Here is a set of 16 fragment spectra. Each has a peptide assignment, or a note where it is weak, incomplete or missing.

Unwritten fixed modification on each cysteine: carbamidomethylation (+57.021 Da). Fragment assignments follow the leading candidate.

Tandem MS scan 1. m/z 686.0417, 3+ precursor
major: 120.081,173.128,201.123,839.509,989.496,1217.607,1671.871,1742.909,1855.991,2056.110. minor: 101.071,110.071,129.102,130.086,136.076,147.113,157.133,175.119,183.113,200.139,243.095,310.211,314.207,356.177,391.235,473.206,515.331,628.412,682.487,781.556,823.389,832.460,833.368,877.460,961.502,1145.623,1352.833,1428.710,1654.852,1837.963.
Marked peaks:
y1 +R	175.119
y4 +QIV	515.331
y5 +I	628.412
y7 +PN	839.509
y14	1671.871
y15 +A	1742.909
y16 +L	1855.991
b2 +SL	201.123
b3 +L	314.207
b9	989.496
b11 +ID	1217.607
b13 +PN	1428.710
y14-NH3	1654.852
b2-H2O	183.113
a2	173.128
a9	961.502
parent	2056.110
imm Q	101.071
Sequences that fit:
#1 SLLAPLNLEIDPNIQIVR and a calcium ion in place of two protons (+37.947 Da), position not fixed by the fragments	40%

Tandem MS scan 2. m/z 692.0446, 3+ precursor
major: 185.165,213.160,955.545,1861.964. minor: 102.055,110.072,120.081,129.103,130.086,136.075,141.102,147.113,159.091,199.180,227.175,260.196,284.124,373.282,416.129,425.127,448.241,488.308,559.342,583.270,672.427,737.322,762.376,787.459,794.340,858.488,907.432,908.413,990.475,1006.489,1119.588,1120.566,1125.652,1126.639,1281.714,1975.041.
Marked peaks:
y1 +K	147.113
y2 +L	260.196
y3 +L	373.282
y4 +D	488.308
y5 +A	559.342
y6 +I	672.427
y7 +D	787.459
y8 +A	858.488
y9 +P	955.545
y11 +GL	1125.652
y18	1861.964
y19 +L	1975.041
b2 +VL	213.160
b10	1006.489
b11 +L	1119.588
y1-H2O	129.103
y1-NH3	130.086
a2	185.165
internal LL-CO	199.180
internal LL	227.175
internal PAD	284.124
internal PADIAD	583.270
imm E	102.055
imm H	110.072
Sequences that fit:
#1 VLAENEHGVGLPADIADLLK	75%

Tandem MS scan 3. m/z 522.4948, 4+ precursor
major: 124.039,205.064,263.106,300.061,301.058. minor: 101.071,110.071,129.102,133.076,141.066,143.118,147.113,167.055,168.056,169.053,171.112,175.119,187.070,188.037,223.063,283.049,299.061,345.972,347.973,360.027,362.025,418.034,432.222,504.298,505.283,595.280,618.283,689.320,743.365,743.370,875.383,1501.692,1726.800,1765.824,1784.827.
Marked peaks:
y1 +R	175.119
y4 +AGE	432.222
y6 +GE	618.283
y7 +A	689.320
y9 +GE	875.383
y15++	743.365
b2 +GM(ox)	205.064
b18	1726.800
b19+++ +G	595.280
b2-CH4SO	141.066
imm Q	101.071
Sequences that fit:
#1 GM(ox)VGP(ox)QGPRGDKGEAGEAGER	25%
#2 GM(ox)VGPQGP(ox)RGDKGEAGEAGER	10%

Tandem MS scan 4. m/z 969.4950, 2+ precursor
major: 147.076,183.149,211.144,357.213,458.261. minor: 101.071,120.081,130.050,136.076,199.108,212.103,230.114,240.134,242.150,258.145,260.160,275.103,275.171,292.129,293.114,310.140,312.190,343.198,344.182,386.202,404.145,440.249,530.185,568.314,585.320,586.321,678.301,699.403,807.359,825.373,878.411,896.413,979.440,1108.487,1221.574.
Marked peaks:
y1 +Q	147.076
y2 +I	260.160
y3 +P	357.213
y4 +T	458.261
y5 +Q	586.321
y6 +L	699.403
b3 +GSL	258.145
b4 +Q	386.202
b6 +YE	678.301
b7 +F	825.373
b8 +A	896.413
y1-NH3	130.050
y2-H2O	242.150
y4-H2O	440.249
y5-H2O	568.314
b3-H2O	240.134
b7-H2O	807.359
b8-H2O	878.411
b9-H2O	979.440
b10-H2O	1108.487
b11-H2O	1221.574
internal PI-CO	183.149
internal TP	199.108
internal PI	211.144
internal QT-H2O	212.103
internal QT	230.114
internal YE-H2O	275.103
internal QY	292.129
internal YE	293.114
internal TPI	312.190
internal LQT	343.198
internal TEI	344.182
imm Q	101.071
imm F	120.081
imm Y	136.076
Sequences that fit:
#1 GSLQYEFATEILQTPIQ	50%
#2 GSLQYEFATEILQTPLQ	50%

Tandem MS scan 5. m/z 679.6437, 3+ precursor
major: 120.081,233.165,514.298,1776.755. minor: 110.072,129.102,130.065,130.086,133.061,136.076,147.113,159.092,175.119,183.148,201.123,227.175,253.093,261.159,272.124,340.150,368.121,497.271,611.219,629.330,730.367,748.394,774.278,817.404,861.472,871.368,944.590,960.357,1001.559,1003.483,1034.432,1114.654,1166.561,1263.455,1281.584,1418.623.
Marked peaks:
y1 +R	175.119
y4 +PLE	514.298
y5 +D	629.330
y6 +T	730.367
y7 +S	817.404
y8 +W	1003.483
y9 +Y	1166.561
y10 +D	1281.584
y11 +H	1418.623
y14 +GWD	1776.755
b2 +FL	261.159
b7	871.368
b8 +Y	1034.432
y4-NH3	497.271
a2	233.165
internal DH	253.093
internal DHD	368.121
imm H	110.072
imm F	120.081
imm Y	136.076
imm W	159.092
Sequences that fit:
#1 FLGWDHDYWSTDPLER	99%
Modified residues: none
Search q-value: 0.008

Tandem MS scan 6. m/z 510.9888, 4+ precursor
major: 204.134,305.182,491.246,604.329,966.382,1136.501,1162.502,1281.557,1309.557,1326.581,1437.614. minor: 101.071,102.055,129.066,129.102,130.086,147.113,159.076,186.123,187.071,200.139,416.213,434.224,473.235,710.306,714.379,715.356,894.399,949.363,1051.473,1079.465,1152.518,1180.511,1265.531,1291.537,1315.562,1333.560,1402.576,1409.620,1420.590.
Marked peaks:
y1 +K	147.113
y2 +G	204.134
y3 +T	305.182
y4 +E	434.224
y5 +G	491.246
y6 +L	604.329
y12	1315.562
b8	966.382
b9 +L	1079.465
b10 +T	1180.511
b11 +E	1309.557
b12 +Q	1437.614
y1-H2O	129.102
y1-NH3	130.086
y2-H2O	186.123
y4-H2O	416.213
y5-H2O	473.235
y7-H2O	714.379
y7-NH3	715.356
b8-NH3	949.363
b10-H2O	1162.502
b11-H2O	1291.537
b12-NH3	1420.590
a2	200.139
a9	1051.473
a10	1152.518
a11	1281.557
a12	1409.620
internal TG	159.076
internal GE	187.071
imm Q	101.071
imm E	102.055
Sequences that fit:
#1 NLQQEISDLTEQLGETGK with a calcium ion in place of two protons (+37.947 Da); the site is not settled	45%
#2 NLQQEISDLTEQIGETGK with a calcium ion in place of two protons (+37.947 Da); the site is not settled	45%

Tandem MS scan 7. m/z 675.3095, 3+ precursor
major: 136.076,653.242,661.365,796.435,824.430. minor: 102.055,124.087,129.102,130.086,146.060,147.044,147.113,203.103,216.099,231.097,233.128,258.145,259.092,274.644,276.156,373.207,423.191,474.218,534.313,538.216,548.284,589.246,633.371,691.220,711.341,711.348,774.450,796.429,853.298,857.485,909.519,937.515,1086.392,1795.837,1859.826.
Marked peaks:
y1 +K	147.113
y2 +E	276.156
y3 +P	373.207
b2 +TE	231.097
y1-H2O	129.102
y1-NH3	130.086
y2-H2O	258.145
a2	203.103
imm E	102.055
imm Y	136.076
Sequences that fit:
#1 TEEEEETYSTSLHLPEK picked at isotope +2	75%

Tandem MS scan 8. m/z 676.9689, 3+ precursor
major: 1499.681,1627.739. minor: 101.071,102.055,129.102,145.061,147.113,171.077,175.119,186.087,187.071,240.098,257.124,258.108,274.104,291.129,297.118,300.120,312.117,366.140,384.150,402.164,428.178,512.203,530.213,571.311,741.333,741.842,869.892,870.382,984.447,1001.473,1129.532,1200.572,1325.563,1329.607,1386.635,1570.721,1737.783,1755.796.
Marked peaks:
y1 +R	175.119
y10	1001.473
y12 +GA	1129.532
y13 +A	1200.572
y14 +E	1329.607
y15 +G	1386.635
y16 +P(ox)	1499.681
y17 +A	1570.721
y18 +G	1627.739
y19 +Q	1755.796
b2 +SG	145.061
b3 +E	274.104
b4 +Q	402.164
b20++	870.382
y10-NH3	984.447
y16-H2O++	741.333
y19-H2O	1737.783
y19-NH3++	869.892
b4-H2O	384.150
internal P(ox)G	171.077
internal QG	186.087
internal GE	187.071
internal EQ-H2O	240.098
internal QGA	257.124
internal EQ	258.108
internal P(ox)GE	300.120
internal P(ox)GEAG	428.178
imm Q	101.071
imm E	102.055
y16-H2O++ iso1	741.842
Sequences that fit:
#1 SGEQGAP(ox)GEAGAP(ox)GPSGSRGDR	70%

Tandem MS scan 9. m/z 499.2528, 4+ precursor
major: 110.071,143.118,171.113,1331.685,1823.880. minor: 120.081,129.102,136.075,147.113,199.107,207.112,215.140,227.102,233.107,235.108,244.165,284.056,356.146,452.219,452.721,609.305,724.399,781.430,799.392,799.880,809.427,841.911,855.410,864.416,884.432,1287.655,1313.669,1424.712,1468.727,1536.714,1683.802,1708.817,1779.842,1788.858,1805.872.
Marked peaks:
y1 +K	147.113
y2 +P	244.165
y12	1331.685
y13 +H	1468.727
y14++ +E	799.392
y16 +PE	1823.880
b2 +VA	171.113
y1-H2O	129.102
y11-NH3++	609.305
y12-H2O	1313.669
y15-H2O	1708.817
y15-NH3++	855.410
y16-H2O	1805.872
a2	143.118
internal PT	199.107
internal TL	215.140
internal PE	227.102
internal PEE	356.146
imm H	110.071
Sequences that fit:
#1 VAPEEHPTLLTEAPLNPK, carrying a calcium ion in place of two protons (+37.947 Da) at an undetermined site	40%

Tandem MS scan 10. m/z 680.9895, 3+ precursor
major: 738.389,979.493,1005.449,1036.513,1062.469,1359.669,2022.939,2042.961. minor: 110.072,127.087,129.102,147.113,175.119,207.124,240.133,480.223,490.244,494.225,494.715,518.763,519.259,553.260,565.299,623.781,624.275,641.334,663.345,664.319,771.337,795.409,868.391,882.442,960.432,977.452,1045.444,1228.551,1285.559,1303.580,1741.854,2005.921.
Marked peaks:
y1 +R	175.119
y7	641.334
y8 +P	738.389
y9 +G	795.409
y10 +S	882.442
y11 +P	979.493
y12 +G	1036.513
y12++	518.763
b8	771.337
b9 +P	868.391
b10 +H	1005.449
b11 +G	1062.469
b13++ +PS	623.781
b14 +G	1303.580
b10-H2O++	494.225
b10-NH3++	494.715
b11-NH3	1045.444
b13-H2O	1228.551
b14-H2O	1285.559
a10	977.452
imm H	110.072
Sequences that fit:
#1 QGDRGEAGPHGPSGPP(ox)GPAGAR	35%

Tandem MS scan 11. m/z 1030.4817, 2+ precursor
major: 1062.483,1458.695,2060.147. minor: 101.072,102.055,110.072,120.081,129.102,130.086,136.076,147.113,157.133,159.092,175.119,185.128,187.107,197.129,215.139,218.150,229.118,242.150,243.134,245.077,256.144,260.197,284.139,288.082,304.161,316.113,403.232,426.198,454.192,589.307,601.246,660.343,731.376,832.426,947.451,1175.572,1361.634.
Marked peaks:
y1 +R	175.119
y2 +E	304.161
y3 +V	403.232
y4 +W	589.307
y5 +A	660.343
y6 +A	731.376
y7 +T	832.426
y8 +D	947.451
y9 +D	1062.483
y10 +L	1175.572
y11 +W	1361.634
y12 +P	1458.695
b2 +AL	185.128
b3 +G	242.150
b6 +DDE	601.246
b5-H2O	454.192
a2	157.133
internal LD	229.118
internal DE	245.077
internal PW-CO	256.144
internal PW	284.139
internal GDD	288.082
imm E	102.055
imm W	159.092
Sequences that fit:
#1 ALGDDEPWLDDTAAWVER picked at isotope +1	90%
Modified residues: none
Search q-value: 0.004

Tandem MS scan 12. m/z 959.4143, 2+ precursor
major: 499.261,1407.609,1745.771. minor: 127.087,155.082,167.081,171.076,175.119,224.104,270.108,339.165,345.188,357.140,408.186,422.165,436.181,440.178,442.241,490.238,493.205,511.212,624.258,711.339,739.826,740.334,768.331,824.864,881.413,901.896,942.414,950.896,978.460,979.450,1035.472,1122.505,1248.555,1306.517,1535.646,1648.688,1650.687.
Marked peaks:
y1 +R	175.119
y3 +P(ox)G	345.188
y4 +P	442.241
y5 +G	499.261
y7 +PD	711.339
y9 +P(ox)G	881.413
y10 +P	978.460
y11 +G	1035.472
y12 +S	1122.505
y15 +P(ox)GD	1407.609
y16++ +A	739.826
y17 +G	1535.646
y17++	768.331
y18 +P(ox)	1648.688
y18++	824.864
y19 +P	1745.771
y20++ +G	901.896
b3 +DGP	270.108
b5 +P(ox)G	440.178
b6 +A	511.212
b7 +P(ox)	624.258
b5-H2O	422.165
b6-H2O	493.205
parent-NH3++	950.896
internal GP-CO	127.087
internal GP	155.082
internal P(ox)G	171.076
internal PP(ox)GA	339.165
internal AP(ox)GD	357.140
y16++ iso1	740.334
Sequences that fit:
#1 DGPP(ox)GAP(ox)GDSGPP(ox)GPDGPP(ox)GR	75%

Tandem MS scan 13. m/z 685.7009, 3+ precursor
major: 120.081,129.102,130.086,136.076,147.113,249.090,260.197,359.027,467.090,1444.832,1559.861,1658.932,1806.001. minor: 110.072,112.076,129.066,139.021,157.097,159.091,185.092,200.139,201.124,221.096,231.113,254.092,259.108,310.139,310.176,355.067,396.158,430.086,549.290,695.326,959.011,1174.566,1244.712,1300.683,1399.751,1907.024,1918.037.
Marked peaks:
y1 +K	147.113
y2 +I	260.197
y5 +SSD	549.290
y11	1244.712
y13 +SL	1444.832
y14 +D	1559.861
y15 +V	1658.932
y16 +F	1806.001
b2 +M(ox)T	249.090
b3 +F	396.158
y1-H2O	129.102
y1-NH3	130.086
b2-CH4SO	185.092
a2	221.096
internal SL	201.124
imm F	120.081
Sequences that fit:
#1 M(ox)TFVDSLARLEIISSDIK picked at isotope +1	99%
Modified residues: oxidation on M1
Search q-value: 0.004

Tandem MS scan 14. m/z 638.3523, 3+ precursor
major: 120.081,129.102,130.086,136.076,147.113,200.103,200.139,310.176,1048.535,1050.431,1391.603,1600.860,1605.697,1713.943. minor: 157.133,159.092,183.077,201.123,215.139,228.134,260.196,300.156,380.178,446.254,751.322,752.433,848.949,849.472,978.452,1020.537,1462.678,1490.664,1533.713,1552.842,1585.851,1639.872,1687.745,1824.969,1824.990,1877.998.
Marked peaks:
y1 +K	147.113
y8	752.433
y15	1600.860
y16 +L	1713.943
b2 +AQ	200.103
b9	1048.535
y1-H2O	129.102
y1-NH3	130.086
y17-NH3	1824.969
b2-NH3	183.077
a9	1020.537
Sequences that fit:
#1 AQLTLQIIELPGPPASVK with a calcium ion in place of two protons (+37.947 Da) (unlocalised)	40%
#2 AKDQQAAEANKNASILLK	15%

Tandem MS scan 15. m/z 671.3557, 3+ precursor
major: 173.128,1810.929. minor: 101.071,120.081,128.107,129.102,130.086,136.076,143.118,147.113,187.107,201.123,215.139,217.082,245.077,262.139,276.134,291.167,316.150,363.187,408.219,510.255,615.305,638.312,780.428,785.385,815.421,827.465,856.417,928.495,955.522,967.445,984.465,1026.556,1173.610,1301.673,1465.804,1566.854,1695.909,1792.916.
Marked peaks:
y1 +K	147.113
y2 +D	262.139
y3 +T	363.187
y4 +F	510.255
y5 +Q	638.312
y6 +F	785.385
y7 +A	856.417
y8 +Q	984.465
y12	1465.804
y13 +T	1566.854
y14 +E	1695.909
y15 +D	1810.929
b2 +SI	201.123
b3 +D	316.150
b7	815.421
b7++	408.219
b8 +L	928.495
y1-H2O	129.102
y1-NH3	130.086
y8-NH3	967.445
y15-H2O	1792.916
a2	173.128
internal TL	215.139
internal TD	217.082
internal DE	245.077
internal FQ	276.134
imm Q	101.071
imm F	120.081
Sequences that fit:
#1 SIDETLRLVQAFQFTDK picked at isotope +1	99%
Modified residues: none
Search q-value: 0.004

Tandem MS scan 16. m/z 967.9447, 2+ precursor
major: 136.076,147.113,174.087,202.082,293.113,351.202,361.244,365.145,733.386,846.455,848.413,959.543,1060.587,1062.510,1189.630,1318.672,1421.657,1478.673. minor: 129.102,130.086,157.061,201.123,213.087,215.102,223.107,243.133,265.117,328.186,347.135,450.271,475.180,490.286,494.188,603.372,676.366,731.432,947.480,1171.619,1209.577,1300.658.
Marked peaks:
y1 +K	147.113
y3 +GF	351.202
y4 +V	450.271
y6 +PE	676.366
y7 +G	733.386
y8 +D	848.413
y9 +V	947.480
y10 +D	1062.510
y11 +F	1209.577
y13 +PD	1421.657
y14 +G	1478.673
b2 +VD	215.102
b3 +I	328.186
y1-H2O	129.102
y1-NH3	130.086
internal PDFD	475.180
Sequences that fit:
#1 VDIEGPDFDVDGPEVGFK	90%
Modified residues: none
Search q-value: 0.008

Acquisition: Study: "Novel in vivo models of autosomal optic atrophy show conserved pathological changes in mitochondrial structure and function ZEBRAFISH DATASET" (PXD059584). This one is from Danio rerio. Experimental condition: material: larval heads. Enzymatic digestion was performed using trypsin. Instrument: Q Exactive. The peak lists were processed by MaxQuant, which moves fragments of known charge to their 1+ m/z.